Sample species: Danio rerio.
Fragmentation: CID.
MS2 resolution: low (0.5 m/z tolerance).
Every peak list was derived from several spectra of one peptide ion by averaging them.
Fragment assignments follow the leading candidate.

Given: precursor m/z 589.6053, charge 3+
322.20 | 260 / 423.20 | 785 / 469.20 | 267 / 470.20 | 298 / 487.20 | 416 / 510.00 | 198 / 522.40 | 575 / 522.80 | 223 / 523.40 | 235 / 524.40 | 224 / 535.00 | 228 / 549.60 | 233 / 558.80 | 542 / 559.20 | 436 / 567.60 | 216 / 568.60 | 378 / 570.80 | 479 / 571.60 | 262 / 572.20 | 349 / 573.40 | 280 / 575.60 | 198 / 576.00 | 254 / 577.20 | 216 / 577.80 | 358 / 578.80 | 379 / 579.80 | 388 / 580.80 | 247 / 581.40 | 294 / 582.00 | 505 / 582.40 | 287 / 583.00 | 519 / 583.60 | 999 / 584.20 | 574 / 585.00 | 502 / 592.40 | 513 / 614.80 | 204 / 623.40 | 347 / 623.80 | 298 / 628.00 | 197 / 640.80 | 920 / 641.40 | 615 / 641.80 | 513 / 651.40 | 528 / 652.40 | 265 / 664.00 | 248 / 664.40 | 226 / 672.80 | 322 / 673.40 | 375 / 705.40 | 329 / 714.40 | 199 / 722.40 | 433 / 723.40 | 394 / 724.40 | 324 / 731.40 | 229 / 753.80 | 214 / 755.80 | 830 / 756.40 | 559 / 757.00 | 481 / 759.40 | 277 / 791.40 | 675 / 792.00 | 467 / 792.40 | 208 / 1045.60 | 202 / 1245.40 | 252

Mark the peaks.
322.20 y2, 423.20 y3, 469.20 b5-H2O, 470.20 b5-NH3, 487.20 b5, 510.00 y9-H2O++, 522.40 y4, 558.80 b11++, 584.20 b6, 592.40 y10++, 623.40 b12++, 640.80 y11++, 651.40 y5, 652.40 y5 iso1, 664.00 b13-H2O++, 672.80 b13++, 705.40 y12++, 714.40 b7-NH3 or b14-H2O++, 722.40 y6, 731.40 b7, 755.80 y13++, 791.40 y14++, 1045.60 b10, 1245.40 b12

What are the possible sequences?
NAATEPFGEQAEVTM(+15.99)R, 99%

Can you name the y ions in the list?
y2, y3, y4, y5, y6, y10, y11, y12, y13 and y14.

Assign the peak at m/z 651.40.
The peak at m/z 651.40 comes from y5, that is, the last 5 residues (EVTMR), charge 1+.

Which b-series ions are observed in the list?
b5, b6, b7, b10, b11, b12 and b13.